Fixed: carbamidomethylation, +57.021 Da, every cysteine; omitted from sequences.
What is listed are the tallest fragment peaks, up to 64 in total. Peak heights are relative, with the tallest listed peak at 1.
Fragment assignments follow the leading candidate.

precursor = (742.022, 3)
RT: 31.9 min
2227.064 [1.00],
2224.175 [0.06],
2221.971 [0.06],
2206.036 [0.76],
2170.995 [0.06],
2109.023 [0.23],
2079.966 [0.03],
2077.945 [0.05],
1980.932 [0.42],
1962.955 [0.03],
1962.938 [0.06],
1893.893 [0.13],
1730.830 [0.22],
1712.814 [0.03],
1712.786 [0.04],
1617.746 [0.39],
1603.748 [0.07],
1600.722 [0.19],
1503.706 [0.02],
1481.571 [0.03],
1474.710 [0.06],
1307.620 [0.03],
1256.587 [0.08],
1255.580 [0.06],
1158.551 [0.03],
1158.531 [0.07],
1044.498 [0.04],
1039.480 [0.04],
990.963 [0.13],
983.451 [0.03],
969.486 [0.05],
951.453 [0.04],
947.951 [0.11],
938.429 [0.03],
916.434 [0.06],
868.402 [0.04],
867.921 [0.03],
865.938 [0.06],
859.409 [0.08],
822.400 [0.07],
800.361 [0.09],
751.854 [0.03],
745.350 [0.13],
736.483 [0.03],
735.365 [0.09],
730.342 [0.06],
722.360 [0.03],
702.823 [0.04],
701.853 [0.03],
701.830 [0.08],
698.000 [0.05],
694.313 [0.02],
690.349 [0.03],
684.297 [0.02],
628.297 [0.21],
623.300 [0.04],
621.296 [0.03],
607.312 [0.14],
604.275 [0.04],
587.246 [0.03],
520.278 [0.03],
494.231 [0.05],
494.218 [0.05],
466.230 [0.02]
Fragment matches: 466.23 = a(4); 494.22 = b(4); 604.28 = y(6)-NH3; 607.31 = b(5); 621.30 = y(6); 628.30 = y(12)++; 701.83 = y(13)++; 722.36 = y(7); 735.37 = b(6); 745.35 = y(14)++; 751.85 = b(13)++; 800.36 = y(15)-H2O++; 822.40 = b(7); 859.41 = y(8); 916.43 = y(9); 938.43 = y(17)-H2O++; 951.45 = b(8)-H2O; 969.49 = b(8); 990.96 = y(18)++; 1039.48 = b(19)++; 1044.50 = y(10); 1158.53 = y(11); 1255.58 = y(12); 1256.59 = y(12) M+1; 1600.72 = y(15)-NH3; 1603.75 = b(14); 1617.75 = y(15); 1712.81 = y(16)-H2O; 1730.83 = y(16); 1893.89 = y(17); 1962.94 = y(18)-H2O; 1980.93 = y(18); 2077.95 = b(19); 2109.02 = y(19)
Call: DKSYIQSFPNQGHTMNASAK (99%)
Modified residues: none | Elemental formula: C95H146N28O32S | Explained intensity: 55% | Cleavages seen: 15 of 19 | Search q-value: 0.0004 | Precursor neutral mass: 2223.044 Da | Peptide ends: one end was not made by the enzyme

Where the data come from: The sample under study is from Chryseobacterium nematophagum. enzyme=trypsin. The mass spectrometer was timsTOF HT.